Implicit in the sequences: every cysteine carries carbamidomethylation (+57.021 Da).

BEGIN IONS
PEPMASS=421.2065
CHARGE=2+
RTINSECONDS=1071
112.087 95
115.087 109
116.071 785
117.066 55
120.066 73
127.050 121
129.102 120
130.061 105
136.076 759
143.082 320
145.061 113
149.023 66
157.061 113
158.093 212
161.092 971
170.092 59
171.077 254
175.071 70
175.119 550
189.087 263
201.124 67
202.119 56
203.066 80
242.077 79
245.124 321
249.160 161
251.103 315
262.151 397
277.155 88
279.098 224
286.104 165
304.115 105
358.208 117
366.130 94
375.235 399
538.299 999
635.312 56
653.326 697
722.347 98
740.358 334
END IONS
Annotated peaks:
175.119  y1 +R
262.151  y2 +S
375.235  y3 +L
538.299  y4 +Y
653.326  y5 +D
740.358  y6 +S
189.087  b2 +TS
304.115  b3 +D
158.093  y1-NH3
245.124  y2-NH3
358.208  y3-NH3
635.312  y5-H2O
722.347  y6-H2O
171.077  b2-H2O
286.104  b3-H2O
161.092  a2
175.071  int(SD-CO)
201.124  int(LS)
203.066  int(SD)
249.160  int(YL-CO)
251.103  int(DY-CO)
277.155  int(YL)
279.098  int(DY)
366.130  int(SDY)
112.087  imm R-NH3
136.076  imm Y
Assignment: TSDYLSR [high]
Backbone bonds with an ion: 6 of 6
Neutral mass: 840.398 Da

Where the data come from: Peptides were produced with trypsin as the protease. The instrument was Q Exactive.